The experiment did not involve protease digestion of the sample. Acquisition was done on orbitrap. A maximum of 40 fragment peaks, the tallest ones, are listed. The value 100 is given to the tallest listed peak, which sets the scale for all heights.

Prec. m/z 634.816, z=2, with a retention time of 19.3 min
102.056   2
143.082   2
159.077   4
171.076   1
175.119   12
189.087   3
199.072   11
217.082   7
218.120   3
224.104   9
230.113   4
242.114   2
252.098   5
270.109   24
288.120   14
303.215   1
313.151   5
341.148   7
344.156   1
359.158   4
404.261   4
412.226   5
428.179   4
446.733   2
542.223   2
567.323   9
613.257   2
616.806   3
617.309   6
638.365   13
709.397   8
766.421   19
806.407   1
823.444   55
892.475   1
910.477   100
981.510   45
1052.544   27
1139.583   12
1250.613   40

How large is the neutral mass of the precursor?
The calculation (m/z − 1.00728) × 2 returns 1267.617 Da.

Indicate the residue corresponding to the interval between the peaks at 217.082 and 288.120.
Gap 71.038: alanine (A), residue mass 71.037.

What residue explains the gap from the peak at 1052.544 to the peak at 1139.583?
The separation is 87.039, consistent with serine (S) at residue mass 87.032.

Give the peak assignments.
y1+ +R at 175.119 | y2+ +K at 303.215 | y3+ +T at 404.261 | y4+ +Y at 567.323 | y5+ +A at 638.365 | y6+ +A at 709.397 | y7+ +G at 766.421 | y8+ +G at 823.444 | y8++ at 412.226 | y9+ +S at 910.477 | y10+ +A at 981.510 | y11+ +A at 1052.544 | y12+ +S at 1139.583 | b2+ +ES at 217.082 | b3+ +A at 288.120 | b4+ +A at 359.158 | y9-H2O+ at 892.475 | y9-H2O++ at 446.733 | b2-H2O+ at 199.072 | b3-H2O+ at 270.109 | b4-H2O+ at 341.148 | b5-H2O+ at 428.179 | b7-H2O+ at 542.223 | b8-H2O+ at 613.257 | a1+ at 102.056 | a2+ at 189.087 | int(AA) at 143.082 | int(SA) at 159.077 | int(SAA) at 230.113

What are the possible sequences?
ESAASGGAAYTKR (secure, 99%)